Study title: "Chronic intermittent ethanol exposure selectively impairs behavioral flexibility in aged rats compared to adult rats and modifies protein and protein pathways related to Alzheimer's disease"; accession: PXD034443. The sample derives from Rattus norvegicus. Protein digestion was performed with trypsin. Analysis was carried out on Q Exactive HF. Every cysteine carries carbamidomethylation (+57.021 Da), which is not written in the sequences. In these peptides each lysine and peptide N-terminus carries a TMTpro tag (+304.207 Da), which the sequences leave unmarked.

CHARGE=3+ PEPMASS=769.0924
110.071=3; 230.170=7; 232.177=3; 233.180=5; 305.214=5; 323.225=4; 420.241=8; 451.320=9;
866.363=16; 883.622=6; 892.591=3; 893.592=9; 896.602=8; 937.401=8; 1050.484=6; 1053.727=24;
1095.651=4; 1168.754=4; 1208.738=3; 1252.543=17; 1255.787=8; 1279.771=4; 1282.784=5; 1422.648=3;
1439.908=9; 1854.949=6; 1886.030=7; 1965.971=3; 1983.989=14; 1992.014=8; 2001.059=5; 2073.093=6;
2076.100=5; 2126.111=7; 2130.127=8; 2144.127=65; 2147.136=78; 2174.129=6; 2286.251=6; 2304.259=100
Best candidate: DCGGGDALSN(deam)GIKK
Certainty: 0.99
Not ruled out: n/a
Calculated monoisotopic mass: 2304.2565 Da | Precursor mass error: -0.5 ppm | Share of listed intensity explained: 27% | Cleavages seen: 8 of 13 | Source protein: Oxysterol-binding protein-related protein 1 (Osbpl1a, Q8K4M9) | Organism: Rattus norvegicus | Neutral mass: 2304.255 Da | Residues the ladder does not order: C2-D6, G11-I12
Fragment assignments: 1053.727 [y4]; 1252.543 [b10]; 866.363 [b6]; 451.320 [y1]; 1439.908 [y8]; 1255.787 [y6]; 420.241 [b1]; 937.401 [b7]; 1886.030 [y13]; 883.622 [y2]; 1050.484 [b8]; 1854.949 [b13]; 305.214 [whole tag]; 1168.754 [y5]; 1422.648 [b12]